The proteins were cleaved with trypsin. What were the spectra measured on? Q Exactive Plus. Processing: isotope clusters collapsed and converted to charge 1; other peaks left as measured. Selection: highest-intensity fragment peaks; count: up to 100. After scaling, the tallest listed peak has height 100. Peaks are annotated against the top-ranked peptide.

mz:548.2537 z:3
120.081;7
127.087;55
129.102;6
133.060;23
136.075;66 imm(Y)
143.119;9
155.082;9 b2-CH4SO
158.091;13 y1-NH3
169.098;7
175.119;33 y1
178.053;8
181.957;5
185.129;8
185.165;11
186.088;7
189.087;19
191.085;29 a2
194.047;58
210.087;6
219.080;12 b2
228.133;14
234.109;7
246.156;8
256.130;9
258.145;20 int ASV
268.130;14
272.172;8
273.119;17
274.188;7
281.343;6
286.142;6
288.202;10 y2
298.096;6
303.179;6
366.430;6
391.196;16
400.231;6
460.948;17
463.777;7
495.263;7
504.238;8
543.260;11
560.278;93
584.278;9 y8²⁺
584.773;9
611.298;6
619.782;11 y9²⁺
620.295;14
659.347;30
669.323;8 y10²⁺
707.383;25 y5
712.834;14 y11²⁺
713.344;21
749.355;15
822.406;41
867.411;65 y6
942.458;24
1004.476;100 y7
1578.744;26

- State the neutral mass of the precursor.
  It comes to 1641.739 Da, via (m/z − 1.00728) × 3.

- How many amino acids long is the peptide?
  13 residues.

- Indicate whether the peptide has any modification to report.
  Yes, it is modified: oxidation on M1 and carbamidomethylation on C8.

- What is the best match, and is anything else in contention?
  M(ox)ASVAYHC(cam)YQQLR
Assignment confidence: 99%

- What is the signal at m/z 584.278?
  m/z 584.278 is identified as y8²⁺, representing the last 8 residues (YHCYQQLR), charge 2+.

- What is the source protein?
  ADP-L-glycero-D-manno-heptose-6-epimerase (hldD, Q9HYQ8), residues 180 to 192.

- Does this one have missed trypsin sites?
  The peptide contains none.

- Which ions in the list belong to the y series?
  y1, y2, y5, y6, y7, y8, y9, y10 and y11.